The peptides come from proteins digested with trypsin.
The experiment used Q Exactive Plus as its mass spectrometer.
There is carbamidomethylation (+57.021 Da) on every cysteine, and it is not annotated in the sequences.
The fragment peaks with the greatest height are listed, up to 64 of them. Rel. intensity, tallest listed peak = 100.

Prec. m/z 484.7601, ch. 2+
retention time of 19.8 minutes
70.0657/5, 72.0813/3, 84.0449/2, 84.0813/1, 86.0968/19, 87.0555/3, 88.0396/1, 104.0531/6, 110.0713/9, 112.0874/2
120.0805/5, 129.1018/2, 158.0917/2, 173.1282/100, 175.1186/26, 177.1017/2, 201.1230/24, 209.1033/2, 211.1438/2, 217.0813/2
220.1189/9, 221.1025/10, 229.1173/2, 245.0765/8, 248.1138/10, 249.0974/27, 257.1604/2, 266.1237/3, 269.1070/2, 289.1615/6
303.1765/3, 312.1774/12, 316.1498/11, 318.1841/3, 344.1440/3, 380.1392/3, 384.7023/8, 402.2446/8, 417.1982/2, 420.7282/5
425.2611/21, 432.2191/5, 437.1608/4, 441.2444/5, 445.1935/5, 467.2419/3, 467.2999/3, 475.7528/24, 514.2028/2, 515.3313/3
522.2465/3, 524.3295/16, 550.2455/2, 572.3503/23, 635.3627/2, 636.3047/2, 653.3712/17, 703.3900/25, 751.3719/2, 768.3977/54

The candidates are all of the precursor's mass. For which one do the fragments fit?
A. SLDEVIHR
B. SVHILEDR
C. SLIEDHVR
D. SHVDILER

A, which is SLDEVIHR. Count of matched b and y ions: 11 for A, 2 for B, 5 for C and 2 for D.

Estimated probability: 99%
Marked peaks: imm. V at 72.0813, imm. E-H2O at 84.0449, imm. L/I at 86.0968, imm. D at 88.0396, imm. H at 110.0713, imm. R-NH3 at 112.0874, y1-NH3 at 158.0917, a2 at 173.1282, y1 at 175.1186, b2 at 201.1230, int(DE-CO) at 217.0813, int(LD) at 229.1173, int(DE) at 245.0765, y2 at 312.1774, b3 at 316.1498, y5-H2O++ at 318.1841, int(DEV) at 344.1440, y6++ at 384.7023, a4 at 417.1982, y3 at 425.2611, y7++ at 441.2444, b4 at 445.1935, precursor-H2O++ at 475.7528, y4 at 524.3295, y5-H2O at 635.3627, y5 at 653.3712, y6-NH3 at 751.3719, y6 at 768.3977